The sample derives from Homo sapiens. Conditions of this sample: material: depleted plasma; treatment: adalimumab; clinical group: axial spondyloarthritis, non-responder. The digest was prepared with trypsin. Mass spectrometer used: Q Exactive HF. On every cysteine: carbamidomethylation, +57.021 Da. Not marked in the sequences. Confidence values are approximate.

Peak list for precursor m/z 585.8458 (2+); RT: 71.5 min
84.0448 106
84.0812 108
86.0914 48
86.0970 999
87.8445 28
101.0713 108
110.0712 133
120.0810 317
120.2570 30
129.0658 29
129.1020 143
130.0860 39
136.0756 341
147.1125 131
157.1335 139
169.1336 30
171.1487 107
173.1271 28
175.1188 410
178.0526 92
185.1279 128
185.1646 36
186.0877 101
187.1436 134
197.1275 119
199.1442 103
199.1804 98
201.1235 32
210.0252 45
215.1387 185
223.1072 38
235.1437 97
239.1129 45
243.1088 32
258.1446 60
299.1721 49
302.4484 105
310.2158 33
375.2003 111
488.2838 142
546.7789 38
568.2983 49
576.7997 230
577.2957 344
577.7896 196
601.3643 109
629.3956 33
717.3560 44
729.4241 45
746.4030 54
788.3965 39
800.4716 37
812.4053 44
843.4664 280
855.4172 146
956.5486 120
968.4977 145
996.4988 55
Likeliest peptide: LTINQLLAER [99%]
Modifications: none
Molecular formula: C51H91N15O16
Calculated monoisotopic mass: 1169.6768 Da
Bonds covered: 7 of 9
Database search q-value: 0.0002
Protein's organism: Homo sapiens
Precursor neutral mass: 1169.677 Da
Stretches of unproven order: L1-T2, A8-E9
Marked peaks:
175.1188  y1
375.2003  y3
488.2838  y4
601.3643  y5
729.4241  y6
843.4664  y7
956.5486  y8
215.1387  b2
197.1275  b2-H2O
310.2158  b3-H2O
187.1436  a2
84.0448  E-H2O immonium
86.0970  L/I immonium
101.0713  Q immonium